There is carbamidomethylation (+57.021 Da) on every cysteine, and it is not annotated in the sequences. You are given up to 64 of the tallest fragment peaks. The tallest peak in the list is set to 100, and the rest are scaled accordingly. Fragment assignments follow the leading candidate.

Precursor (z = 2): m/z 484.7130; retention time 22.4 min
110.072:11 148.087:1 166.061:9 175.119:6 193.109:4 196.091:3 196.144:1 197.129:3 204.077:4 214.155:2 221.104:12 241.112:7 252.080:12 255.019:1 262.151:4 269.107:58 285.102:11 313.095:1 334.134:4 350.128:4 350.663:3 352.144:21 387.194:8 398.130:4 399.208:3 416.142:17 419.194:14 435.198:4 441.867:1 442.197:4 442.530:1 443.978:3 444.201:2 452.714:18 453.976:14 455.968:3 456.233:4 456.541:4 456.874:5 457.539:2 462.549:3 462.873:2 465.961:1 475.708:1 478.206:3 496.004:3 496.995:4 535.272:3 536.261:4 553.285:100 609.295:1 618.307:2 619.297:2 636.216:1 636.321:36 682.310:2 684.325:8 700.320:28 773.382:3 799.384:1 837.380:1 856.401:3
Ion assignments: imm H 110.072 | y1 175.119 | a2 241.112 | y2 262.151 | b2 269.107 | int. HM[+15.9949] 285.102 | y6++ 350.663 | b3-CH4SO 352.144 | y7-CH4SO++ 387.194 | b3-H2O 398.130 | y3 399.208 | b3 416.142 | y7++ 419.194 | precursor-CH4SO++ 452.714 | y4 456.233 | precursor-H2O++ 475.708 | y5-H2O 535.272 | y5-NH3 536.261 | y5 553.285 | y6-CH4SO 636.321 | y6-H2O 682.310 | y6 700.320 | y7-CH4SO 773.382 | y7 837.380
Match: MHM[+15.9949]PGHSR, high, 99%
Precursor error: -0.2 ppm
Share of listed intensity explained: 72%
Bonds covered: 7 of 7
Source protein: Acyl-coenzyme A thioesterase MBLAC2 (MBLAC2, Q68D91)
Neutral mass: 967.411 Da
Order not fixed by the main ion series: none

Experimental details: Species: Homo sapiens. Fragmentation by HCD.